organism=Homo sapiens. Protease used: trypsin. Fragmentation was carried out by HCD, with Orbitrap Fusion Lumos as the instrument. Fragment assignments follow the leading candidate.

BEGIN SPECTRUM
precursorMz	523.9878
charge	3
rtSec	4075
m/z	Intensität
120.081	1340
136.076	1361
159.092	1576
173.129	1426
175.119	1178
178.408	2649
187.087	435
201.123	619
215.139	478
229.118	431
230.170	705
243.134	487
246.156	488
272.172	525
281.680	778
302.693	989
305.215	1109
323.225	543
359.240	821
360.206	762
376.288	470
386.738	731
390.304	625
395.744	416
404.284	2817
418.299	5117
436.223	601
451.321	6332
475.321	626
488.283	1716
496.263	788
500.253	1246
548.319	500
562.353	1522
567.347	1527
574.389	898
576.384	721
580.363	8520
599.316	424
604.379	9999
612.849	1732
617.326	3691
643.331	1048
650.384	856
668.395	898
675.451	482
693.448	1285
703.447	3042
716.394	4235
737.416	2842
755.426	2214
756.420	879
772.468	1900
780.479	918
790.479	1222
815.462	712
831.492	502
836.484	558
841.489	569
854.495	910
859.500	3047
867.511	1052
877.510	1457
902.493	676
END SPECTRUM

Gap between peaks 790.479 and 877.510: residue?
Peak-to-peak difference 87.031; matches serine (S), residue mass 87.032.

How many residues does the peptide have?
8 amino acid residues.

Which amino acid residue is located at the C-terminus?
K = lysine.

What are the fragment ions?
451.321: y1 | 580.363: y2 | 693.448: y3 | 780.479: y4 | 867.511: y5 | 418.299: b1 | 604.379: b2 | 703.447: b3 | 790.479: b4 | 877.510: b5 | 562.353: y2-H2O | 281.680: y2-H2O²⁺ | 772.468: b4-H2O | 859.500: b5-H2O | 390.304: a1 | 576.384: a2 | 675.451: a3 | 173.129: int(SL-CO) | 201.123: int(SL) | 215.139: int(LE-CO) | 243.134: int(LE) | 159.092: immonium W | 305.215: tag ion

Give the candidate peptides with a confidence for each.
(+304.21)-LWVSSLEK(+304.21) (almost certain, 99%)